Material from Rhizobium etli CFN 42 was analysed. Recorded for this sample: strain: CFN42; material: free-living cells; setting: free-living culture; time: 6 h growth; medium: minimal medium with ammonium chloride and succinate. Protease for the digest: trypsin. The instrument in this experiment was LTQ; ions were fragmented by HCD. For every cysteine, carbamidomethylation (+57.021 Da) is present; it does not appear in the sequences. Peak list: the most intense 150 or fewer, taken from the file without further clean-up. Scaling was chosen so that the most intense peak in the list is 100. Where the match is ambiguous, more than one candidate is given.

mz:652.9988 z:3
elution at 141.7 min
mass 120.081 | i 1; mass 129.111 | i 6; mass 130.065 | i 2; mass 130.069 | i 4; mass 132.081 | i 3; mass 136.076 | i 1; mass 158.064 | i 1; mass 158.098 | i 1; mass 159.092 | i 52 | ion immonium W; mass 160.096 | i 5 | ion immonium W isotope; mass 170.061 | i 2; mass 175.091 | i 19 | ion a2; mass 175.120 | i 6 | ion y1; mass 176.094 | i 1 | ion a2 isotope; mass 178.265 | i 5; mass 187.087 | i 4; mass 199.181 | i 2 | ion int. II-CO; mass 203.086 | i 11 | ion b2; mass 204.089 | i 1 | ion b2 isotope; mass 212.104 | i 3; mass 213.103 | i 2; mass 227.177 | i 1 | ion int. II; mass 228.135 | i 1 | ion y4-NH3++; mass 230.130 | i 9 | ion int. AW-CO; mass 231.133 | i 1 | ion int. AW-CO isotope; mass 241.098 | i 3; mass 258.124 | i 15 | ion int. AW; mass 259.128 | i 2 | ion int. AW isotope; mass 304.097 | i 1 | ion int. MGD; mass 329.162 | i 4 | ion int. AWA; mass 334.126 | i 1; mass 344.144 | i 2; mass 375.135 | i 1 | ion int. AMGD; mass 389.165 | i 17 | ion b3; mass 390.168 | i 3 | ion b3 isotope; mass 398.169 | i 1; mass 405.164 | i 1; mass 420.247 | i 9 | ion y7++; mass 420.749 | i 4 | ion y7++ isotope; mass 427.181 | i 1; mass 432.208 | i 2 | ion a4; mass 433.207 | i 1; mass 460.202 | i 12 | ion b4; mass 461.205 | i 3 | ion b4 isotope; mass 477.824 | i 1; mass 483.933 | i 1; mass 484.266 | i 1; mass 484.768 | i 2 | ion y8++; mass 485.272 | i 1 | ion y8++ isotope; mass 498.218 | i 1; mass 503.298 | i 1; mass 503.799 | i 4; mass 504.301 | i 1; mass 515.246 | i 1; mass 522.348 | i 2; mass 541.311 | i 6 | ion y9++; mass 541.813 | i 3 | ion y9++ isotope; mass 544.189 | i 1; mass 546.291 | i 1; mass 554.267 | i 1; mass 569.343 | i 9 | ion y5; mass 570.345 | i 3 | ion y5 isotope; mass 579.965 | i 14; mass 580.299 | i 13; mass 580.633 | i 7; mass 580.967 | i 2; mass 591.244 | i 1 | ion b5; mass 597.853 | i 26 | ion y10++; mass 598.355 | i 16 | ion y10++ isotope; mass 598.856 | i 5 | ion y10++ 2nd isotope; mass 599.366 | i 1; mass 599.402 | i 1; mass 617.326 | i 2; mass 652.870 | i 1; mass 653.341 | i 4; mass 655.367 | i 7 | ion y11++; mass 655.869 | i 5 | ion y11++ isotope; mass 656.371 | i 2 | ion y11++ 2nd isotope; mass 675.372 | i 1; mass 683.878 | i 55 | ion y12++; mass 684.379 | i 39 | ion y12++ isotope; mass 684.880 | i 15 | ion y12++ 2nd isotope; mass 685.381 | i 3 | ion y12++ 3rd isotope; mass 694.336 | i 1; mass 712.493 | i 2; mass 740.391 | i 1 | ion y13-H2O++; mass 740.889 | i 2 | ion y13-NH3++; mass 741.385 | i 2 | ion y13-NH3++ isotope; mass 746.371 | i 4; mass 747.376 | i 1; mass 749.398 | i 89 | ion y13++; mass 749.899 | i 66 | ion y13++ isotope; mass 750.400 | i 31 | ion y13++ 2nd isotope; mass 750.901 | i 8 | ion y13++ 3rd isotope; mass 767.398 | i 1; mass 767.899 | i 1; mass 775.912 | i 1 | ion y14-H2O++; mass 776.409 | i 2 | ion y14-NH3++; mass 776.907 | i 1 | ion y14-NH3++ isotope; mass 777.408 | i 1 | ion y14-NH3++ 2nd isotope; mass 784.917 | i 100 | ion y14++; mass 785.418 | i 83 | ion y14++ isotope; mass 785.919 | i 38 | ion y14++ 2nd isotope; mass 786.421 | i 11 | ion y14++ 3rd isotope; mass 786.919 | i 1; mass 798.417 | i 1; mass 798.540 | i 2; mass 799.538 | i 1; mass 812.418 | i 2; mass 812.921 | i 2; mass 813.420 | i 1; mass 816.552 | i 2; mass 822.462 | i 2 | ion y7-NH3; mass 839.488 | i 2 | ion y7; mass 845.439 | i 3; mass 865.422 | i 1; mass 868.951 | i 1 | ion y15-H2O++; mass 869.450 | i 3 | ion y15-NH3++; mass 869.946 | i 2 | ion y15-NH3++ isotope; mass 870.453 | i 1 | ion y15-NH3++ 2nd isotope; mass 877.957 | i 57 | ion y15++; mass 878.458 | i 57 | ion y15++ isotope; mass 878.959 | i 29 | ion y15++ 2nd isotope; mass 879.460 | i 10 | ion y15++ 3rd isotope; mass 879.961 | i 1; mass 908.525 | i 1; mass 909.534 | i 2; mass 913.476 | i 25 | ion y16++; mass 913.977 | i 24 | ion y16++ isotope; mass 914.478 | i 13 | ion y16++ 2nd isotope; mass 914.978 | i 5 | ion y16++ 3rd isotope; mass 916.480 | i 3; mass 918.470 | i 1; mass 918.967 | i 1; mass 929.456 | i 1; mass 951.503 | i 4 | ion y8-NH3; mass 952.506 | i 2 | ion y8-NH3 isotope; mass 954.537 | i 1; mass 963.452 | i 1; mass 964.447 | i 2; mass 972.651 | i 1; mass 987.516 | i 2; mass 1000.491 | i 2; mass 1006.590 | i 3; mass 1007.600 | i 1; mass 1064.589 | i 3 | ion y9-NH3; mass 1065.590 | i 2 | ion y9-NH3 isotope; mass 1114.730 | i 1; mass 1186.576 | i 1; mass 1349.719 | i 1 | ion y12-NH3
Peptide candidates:
* MAWAMGDIIENRPPLSR - 0.99
PTMs: none
Molecular formula: C85H137N25O24S2
Calculated monoisotopic mass: 1955.9710 Da
Mass error: +1.8 ppm
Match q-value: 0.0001
Source protein: Probable oxidoreductase protein (RHE_CH03925, Q2K3B6)
Location: 258-274
Taxon: Rhizobium etli
Order not fixed by the main ion series: N11-R12, P13-S16